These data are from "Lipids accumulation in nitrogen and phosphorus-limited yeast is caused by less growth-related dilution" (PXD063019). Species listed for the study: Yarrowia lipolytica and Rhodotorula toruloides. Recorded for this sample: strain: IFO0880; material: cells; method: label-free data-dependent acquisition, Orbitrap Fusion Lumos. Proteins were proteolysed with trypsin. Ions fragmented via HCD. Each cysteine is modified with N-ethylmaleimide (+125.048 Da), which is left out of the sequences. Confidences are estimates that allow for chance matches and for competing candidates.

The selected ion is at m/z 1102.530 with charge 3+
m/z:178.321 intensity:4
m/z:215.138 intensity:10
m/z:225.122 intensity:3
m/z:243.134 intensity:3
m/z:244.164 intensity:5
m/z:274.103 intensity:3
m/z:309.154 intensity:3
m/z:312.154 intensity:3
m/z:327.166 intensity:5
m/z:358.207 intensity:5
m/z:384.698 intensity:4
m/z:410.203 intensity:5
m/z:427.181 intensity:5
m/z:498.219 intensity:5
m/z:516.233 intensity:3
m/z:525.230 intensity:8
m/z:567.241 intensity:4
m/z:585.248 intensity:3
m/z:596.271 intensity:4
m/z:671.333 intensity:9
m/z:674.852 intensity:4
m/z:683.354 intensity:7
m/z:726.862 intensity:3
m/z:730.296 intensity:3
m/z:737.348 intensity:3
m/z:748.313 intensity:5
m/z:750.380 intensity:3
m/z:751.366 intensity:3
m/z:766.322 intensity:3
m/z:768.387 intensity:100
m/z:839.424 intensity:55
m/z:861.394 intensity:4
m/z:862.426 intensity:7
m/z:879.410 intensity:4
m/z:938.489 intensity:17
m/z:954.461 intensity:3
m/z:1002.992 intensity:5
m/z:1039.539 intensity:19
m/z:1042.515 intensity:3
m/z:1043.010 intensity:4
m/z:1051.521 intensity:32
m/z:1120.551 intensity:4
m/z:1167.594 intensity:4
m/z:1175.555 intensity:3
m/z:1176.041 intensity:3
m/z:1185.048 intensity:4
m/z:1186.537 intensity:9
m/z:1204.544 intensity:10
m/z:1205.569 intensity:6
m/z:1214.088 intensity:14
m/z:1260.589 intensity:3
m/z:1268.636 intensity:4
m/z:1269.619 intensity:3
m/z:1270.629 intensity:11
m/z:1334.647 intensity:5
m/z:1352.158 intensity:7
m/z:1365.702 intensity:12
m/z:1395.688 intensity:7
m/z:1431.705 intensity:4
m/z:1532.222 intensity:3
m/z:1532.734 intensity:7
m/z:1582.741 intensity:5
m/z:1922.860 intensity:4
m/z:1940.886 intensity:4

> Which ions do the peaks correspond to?
215.138 = a2, 225.122 = b2-H2O, 243.134 = b2, 244.164 = y2, 274.103 = int(SDA), 312.154 = b3-H2O, 327.166 = y6-H2O++, 358.207 = y3, 384.698 = y7++, 427.181 = b4-H2O, 498.219 = b5-H2O, 516.233 = b5, 525.230 = int(PPSEN), 585.248 = b6-H2O, 671.333 = y6, 683.354 = y13++, 726.862 = y14++, 748.313 = b7-H2O, 750.380 = y7-H2O, 751.366 = y7-NH3, 766.322 = b7, 768.387 = y7, 839.424 = y8, 861.394 = b8-H2O, 862.426 = y17++, 879.410 = b8, 938.489 = y9, 954.461 = y19++, 1002.992 = y20++, 1039.539 = y10, 1042.515 = y21-H2O++, 1043.010 = y21-NH3++, 1051.521 = y21++, 1167.594 = y11, 1175.555 = b23-H2O++, 1176.041 = b23-NH3++, 1186.537 = b11-H2O, 1204.544 = b11, 1205.569 = y24-NH3++, 1214.088 = y24++, 1260.589 = b25-H2O++, 1268.636 = y12, 1270.629 = y25++, 1352.158 = y26++, 1365.702 = y13, 1395.688 = y27++, 1532.222 = y30++, 1532.734 = y30++ isotope, 1582.741 = b15, 1922.860 = b19-H2O, 1940.886 = b19

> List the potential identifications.
1. ELSDASYLSTHPPPSPSSSPTQTVAPPSENPK (very high, 99%)

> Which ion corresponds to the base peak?
m/z 768.387 = y7; the last 7 residues (PPSENPK), charge 1+.

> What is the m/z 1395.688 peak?
m/z 1395.688, ion y27++, the last 27 residues (SYLSTHPPPSPSSSPTQTVAPPSENPK), charge 2+.

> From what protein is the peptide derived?
Pyridoxamine 5'-phosphate oxidase putative domain-containing protein (AAT19DRAFT_11086, A0A2S9ZX68, Rhodotorula toruloides), residues 164 to 195.